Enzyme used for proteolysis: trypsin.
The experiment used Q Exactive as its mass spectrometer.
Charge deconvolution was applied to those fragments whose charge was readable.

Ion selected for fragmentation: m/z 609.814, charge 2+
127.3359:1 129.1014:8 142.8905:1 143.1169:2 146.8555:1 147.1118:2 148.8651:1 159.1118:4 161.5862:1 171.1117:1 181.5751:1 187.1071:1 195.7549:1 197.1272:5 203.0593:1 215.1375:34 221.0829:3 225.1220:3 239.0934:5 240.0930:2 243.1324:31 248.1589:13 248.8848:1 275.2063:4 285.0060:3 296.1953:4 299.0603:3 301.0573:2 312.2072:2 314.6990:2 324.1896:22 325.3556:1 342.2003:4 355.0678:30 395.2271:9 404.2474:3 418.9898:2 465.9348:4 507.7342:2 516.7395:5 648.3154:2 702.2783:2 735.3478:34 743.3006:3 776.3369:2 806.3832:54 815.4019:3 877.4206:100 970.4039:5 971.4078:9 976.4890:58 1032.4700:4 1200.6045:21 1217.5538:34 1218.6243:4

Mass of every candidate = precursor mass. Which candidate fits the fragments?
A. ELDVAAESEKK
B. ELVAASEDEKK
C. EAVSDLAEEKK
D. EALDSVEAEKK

The answer is B. Match counts for b and y ions: 5 for A, 10 for B, 3 for C and 3 for D.

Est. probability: 99%
Peak annotations:
| m/z | ion |
|---|---|
| 147.11 | y1 |
| 275.21 | y2 |
| 404.25 | y3 |
| 648.32 | y5 |
| 735.35 | y6 |
| 806.38 | y7 |
| 877.42 | y8 |
| 976.49 | y9 |
| 243.13 | b2 |
| 342.20 | b3 |
| 129.10 | y1-H2O |
| 225.12 | b2-H2O |
| 324.19 | b3-H2O |
| 395.23 | b4-H2O |
| 215.14 | a2 |
| 143.12 | int VA-CO |
| 171.11 | int VA |